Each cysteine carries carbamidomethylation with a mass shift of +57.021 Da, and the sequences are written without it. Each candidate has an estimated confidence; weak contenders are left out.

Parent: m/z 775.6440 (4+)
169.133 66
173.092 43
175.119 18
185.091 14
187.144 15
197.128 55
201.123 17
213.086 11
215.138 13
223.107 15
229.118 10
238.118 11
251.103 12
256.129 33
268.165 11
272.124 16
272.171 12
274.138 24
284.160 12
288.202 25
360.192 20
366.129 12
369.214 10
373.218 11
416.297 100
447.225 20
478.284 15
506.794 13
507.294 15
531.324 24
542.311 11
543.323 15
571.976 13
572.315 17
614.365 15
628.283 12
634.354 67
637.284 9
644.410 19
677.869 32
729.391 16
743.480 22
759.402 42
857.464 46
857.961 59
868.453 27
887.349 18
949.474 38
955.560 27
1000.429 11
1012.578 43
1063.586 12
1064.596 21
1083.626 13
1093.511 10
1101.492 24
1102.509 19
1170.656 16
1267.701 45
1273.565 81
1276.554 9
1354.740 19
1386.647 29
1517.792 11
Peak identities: {"y3": 416.297, "y4": 531.324, "y5": 644.410, "y6": 743.480, "y8": 955.560, "y8^2+": 478.284, "y9": 1012.578, "y9^2+": 506.794, "y10": 1083.626, "y10^2+": 542.311, "y11": 1170.656, "y12": 1267.701, "y12^2+": 634.354, "y13": 1354.740, "y13^2+": 677.869, "y14": 1517.792, "y14^2+": 759.402, "y16^2+": 857.464, "y16^3+": 571.976, "b2": 173.092, "b3": 274.138, "b12": 1273.565, "b13": 1386.647, "b3-H2O": 256.129, "b4-H2O": 369.214, "b9-H2O": 868.453, "int PV-CO": 169.133, "int SP": 185.091, "int TL-CO": 187.144, "int PV": 197.128, "int LS": 201.123, "int PD": 213.086, "int TL": 215.138, "int SY-CO": 223.107, "int ID": 229.118, "int SY": 251.103, "int SPS": 272.124, "int PVY": 360.192, "int D(+21.98)LPV": 447.225, "y9^2+ isotope": 507.294, "y16^3+ isotope": 572.315, "y16^2+ isotope": 857.961}
Leading candidate: TATLSLNGQSYDLPVYSPSAGPDVIDIRK, carrying a sodium ion in place of a proton (+21.982 Da) at an undetermined site, 0.90
Measured neutral mass: 3098.547 Da

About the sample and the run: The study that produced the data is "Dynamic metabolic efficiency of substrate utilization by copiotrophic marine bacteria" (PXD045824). The study's record names Alteromonas macleodii and Ruegeria pomeroyi DSS-3. Experimental condition: strain: DSS-3; material: cells; medium: acetate. The proteins underwent trypsin digestion. The experiment used Orbitrap Fusion as its mass spectrometer.